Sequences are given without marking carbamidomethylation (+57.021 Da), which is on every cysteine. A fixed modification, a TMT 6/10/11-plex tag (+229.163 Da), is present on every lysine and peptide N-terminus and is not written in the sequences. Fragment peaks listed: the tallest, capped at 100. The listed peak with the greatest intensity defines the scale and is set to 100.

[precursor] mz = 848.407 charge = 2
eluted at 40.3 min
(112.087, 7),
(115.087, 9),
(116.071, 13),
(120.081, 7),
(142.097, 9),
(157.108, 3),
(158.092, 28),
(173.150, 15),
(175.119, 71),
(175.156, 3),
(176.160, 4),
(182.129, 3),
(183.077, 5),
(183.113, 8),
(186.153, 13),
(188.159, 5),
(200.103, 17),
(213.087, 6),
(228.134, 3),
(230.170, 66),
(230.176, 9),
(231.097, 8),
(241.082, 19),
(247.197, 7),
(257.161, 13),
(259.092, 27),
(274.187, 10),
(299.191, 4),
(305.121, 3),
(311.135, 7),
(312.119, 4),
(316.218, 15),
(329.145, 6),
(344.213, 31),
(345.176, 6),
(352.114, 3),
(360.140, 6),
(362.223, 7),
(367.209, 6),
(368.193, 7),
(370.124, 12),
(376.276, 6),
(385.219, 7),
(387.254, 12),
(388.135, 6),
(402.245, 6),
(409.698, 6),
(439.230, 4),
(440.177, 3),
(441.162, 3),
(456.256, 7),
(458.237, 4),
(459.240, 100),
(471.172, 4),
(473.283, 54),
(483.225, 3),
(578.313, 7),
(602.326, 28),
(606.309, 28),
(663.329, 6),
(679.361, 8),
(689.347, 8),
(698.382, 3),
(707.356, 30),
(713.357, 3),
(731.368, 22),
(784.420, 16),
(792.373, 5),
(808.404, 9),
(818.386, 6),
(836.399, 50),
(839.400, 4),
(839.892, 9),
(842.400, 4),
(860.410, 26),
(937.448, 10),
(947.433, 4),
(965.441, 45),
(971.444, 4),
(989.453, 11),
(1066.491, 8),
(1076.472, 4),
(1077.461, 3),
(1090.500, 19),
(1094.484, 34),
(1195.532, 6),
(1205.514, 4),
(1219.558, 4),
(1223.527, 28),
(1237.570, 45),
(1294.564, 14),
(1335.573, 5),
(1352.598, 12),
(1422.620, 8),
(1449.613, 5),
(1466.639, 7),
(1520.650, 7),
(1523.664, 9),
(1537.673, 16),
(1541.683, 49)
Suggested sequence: NDFTEEEEAQVR
How sure: 99%
Molecular formula: C68[13C]4H111N18[15N]O28 | Theoretical neutral mass: 1694.7950 Da | Bonds covered: 11 of 11 | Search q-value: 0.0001 | Protein: S-phase kinase-associated protein 1 (SKP1, P63208) | Protein positions: 143-154 | Protein's organism: Homo sapiens | Neutral mass: 1694.799 Da | Residues whose order the peaks leave open: none
Ion assignments:
459.240  b(2)
175.119  y(1)
230.170  tag ion
473.283  y(4)
836.399  b(5)
1237.570  y(10)
965.441  b(6)
1094.484  b(7)
344.213  b(1)
707.356  b(4)
158.092  y(1)-NH3
602.326  y(5)
606.309  b(3)
1223.527  b(8)
259.092  int. EE
860.410  y(7)
731.368  y(6)
1090.500  y(9)
241.082  int. EE-H2O
200.103  int. AQ
316.218  a(1)
1294.564  b(9)
257.161  y(2)-NH3
1352.598  y(11)
370.124  int. EEE-H2O
989.453  y(8)
937.448  a(6)
274.187  y(2)
808.404  a(5)
839.892  p-NH3^2
679.361  a(4)
1066.491  a(7)
1422.620  b(10)
689.347  b(4)-H2O
231.097  int. TE
311.135  int. EAQ-H2O
112.087  R-NH3 immonium
456.256  y(4)-NH3
385.219  y(3)-NH3
578.313  a(3)
120.081  F immonium
818.386  b(5)-H2O
388.135  int. EEE
402.245  y(3)
360.140  int. TEE
329.145  int. EAQ
1195.532  a(8)
213.087  int. TE-H2O
1335.573  y(11)-NH3
842.400  y(7)-H2O
971.444  y(8)-H2O
1205.514  b(8)-H2O
1219.558  y(10)-H2O
1076.472  b(7)-H2O
947.433  b(6)-H2O
839.400  p-H2O^2
713.357  y(6)-H2O
1077.461  b(7)-NH3
157.108  y(1)-H2O
228.134  int. QV

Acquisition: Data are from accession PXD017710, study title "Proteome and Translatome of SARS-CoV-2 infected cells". Organism: Homo sapiens. Proteins were proteolysed with trypsin. Instrument = Q Exactive HF; fragmentation = HCD.